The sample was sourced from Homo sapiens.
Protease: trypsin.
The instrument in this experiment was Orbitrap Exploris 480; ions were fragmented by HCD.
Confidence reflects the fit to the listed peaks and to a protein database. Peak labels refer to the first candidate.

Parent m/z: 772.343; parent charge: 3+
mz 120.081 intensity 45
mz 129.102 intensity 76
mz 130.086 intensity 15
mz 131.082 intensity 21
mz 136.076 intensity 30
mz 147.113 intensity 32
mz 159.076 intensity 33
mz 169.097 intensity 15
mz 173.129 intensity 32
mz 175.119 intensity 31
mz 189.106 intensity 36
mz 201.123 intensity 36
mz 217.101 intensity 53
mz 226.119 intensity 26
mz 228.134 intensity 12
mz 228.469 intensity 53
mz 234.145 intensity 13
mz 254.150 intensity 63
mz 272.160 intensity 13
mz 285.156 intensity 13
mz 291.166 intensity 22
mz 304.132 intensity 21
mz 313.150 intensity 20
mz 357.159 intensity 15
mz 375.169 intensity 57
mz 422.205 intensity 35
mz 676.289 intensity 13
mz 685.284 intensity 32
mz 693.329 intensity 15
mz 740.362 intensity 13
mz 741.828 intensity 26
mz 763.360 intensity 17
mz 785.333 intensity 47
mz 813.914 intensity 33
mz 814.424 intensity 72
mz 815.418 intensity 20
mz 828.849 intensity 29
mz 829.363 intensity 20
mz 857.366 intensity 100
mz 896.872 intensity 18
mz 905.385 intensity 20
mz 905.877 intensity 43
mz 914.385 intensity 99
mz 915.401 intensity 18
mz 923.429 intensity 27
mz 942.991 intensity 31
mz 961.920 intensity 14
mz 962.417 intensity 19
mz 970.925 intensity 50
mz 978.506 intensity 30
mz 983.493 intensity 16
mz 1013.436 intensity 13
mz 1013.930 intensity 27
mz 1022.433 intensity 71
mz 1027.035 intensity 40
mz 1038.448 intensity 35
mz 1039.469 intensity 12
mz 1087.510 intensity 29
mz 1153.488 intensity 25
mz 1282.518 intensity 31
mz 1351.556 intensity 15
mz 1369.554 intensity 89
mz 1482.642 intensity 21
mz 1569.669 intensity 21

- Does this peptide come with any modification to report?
  No modification to report.

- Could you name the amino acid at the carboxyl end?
  It is lysine (K).

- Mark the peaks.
  * 129.102 = y1-H2O
* 130.086 = y1-NH3
* 131.082 = a2
* 147.113 = y1
* 159.076 = b2
* 173.129 = int SL-CO
* 189.106 = int LC-CO
* 201.123 = int SL
* 217.101 = int LC
* 228.134 = int LN
* 234.145 = y2
* 254.150 = b3-H2O
* 272.160 = b3
* 285.156 = int LNG
* 291.166 = y3
* 304.132 = int SLC
* 357.159 = b4-H2O
* 375.169 = b4
* 422.205 = y4
* 685.284 = y12^2+
* 693.329 = y6
* 741.828 = y13^2+
* 785.333 = y14^2+
* 828.849 = y15^2+
* 857.366 = y16^2+
* 905.385 = y17-H2O^2+
* 905.877 = y17-NH3^2+
* 914.385 = y17^2+
* 923.429 = y8
* 961.920 = y18-H2O^2+
* 962.417 = y18-NH3^2+
* 970.925 = y18^2+
* 1013.436 = y19-H2O^2+
* 1013.930 = y19-NH3^2+
* 1022.433 = y19^2+
* 1038.448 = y9
* 1153.488 = y10
* 1282.518 = y11
* 1351.556 = y12-H2O
* 1369.554 = y12
* 1482.642 = y13
* 1569.669 = y14

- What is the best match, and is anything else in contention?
  1) ASLCLNGSSLSEDDTERDMGSK [very strong, 99%]

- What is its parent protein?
  PWWP domain-containing DNA repair factor 3A (PWWP3A, Q2TAK8), residues 225 to 246.